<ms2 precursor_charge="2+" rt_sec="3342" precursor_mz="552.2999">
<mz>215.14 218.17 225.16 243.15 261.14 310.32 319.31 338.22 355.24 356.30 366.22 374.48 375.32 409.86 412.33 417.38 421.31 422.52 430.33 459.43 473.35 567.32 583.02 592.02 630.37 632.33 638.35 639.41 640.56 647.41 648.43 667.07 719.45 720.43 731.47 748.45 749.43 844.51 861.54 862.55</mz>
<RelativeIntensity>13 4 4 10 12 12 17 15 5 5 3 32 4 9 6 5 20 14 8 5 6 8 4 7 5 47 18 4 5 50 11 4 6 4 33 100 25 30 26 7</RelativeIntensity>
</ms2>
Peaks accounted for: 218.17 (y2 +AK), 319.31 (y3 +T), 647.41 (y6 +QAE), 748.45 (y7 +T), 861.54 (y8 +I), 243.15 (b2 +EL), 356.30 (b3 +I), 430.33 (y4-18), 630.37 (y6-17), 844.51 (y8-17), 225.16 (b2-18), 338.22 (b3-18), 567.32 (b5-18), 638.35 (b6-18), 215.14 (a2), 648.43 (y6 isotope), 749.43 (y7 isotope), 862.55 (y8 isotope)
Interpretation: ELITQAETAK - 99%
Mods: none; Elemental formula: C47H82N12O18; Explained intensity: 59%; Bond coverage: 5 of 9; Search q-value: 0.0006; Protein: Serine--tRNA ligase (serS, Q6MRK1); Protein's organism: Bdellovibrio bacteriovorus; Precursor neutral mass: 1102.585 Da; Order not fixed by the main ion series: E1-L2, Q5-E7, A9-K10

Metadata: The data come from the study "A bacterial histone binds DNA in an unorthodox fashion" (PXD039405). Sample details: organism: Bdellovibrio bacteriovorus; material: cells; extract: sucrose gradient top fraction (soluble cytosolic proteins); method: LTQ Orbitrap Velos, CID, 120 min stepped gradient. For digestion, trypsin was used. The spectra were recorded with CID fragmentation. Fragment tolerance: 0.5 m/z.